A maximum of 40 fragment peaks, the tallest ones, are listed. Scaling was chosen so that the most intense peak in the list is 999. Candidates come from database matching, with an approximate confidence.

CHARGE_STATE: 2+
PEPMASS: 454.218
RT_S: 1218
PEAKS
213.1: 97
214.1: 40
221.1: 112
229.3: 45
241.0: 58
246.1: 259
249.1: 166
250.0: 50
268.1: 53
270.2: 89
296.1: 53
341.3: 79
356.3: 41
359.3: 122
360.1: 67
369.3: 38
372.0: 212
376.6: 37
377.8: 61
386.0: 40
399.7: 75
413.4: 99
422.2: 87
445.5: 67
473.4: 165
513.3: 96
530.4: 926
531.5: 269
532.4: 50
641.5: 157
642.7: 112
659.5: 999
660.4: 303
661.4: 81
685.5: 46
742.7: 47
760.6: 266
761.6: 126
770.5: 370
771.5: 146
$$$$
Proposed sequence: M[Oxidation]TEGNIAR [99%]
PTMs: oxidation on M1 | Share of listed intensity explained: 70% | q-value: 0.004 | Neutral mass: 906.421 Da
Matched peaks: {"221.1": "a2", "229.3": "y2-NH3", "246.1": "y2", "249.1": "b2", "341.3": "y3-H2O", "359.3": "y3", "372.0": "y7-H2O^2", "445.5": "precursor-H2O^2", "473.4": "y4", "513.3": "y5-NH3", "530.4": "y5", "531.5": "y5+i", "641.5": "y6-H2O", "659.5": "y6", "660.4": "y6+i", "760.6": "y7", "761.6": "y7+i"}

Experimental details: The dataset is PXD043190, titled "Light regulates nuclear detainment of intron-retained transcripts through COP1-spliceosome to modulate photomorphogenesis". The sample was prepared from Arabidopsis thaliana. Digestion enzyme: trypsin. Instrument: Orbitrap Fusion (fragmentation by HCD). Low-resolution MS/MS; allow 0.5 m/z on fragment masses.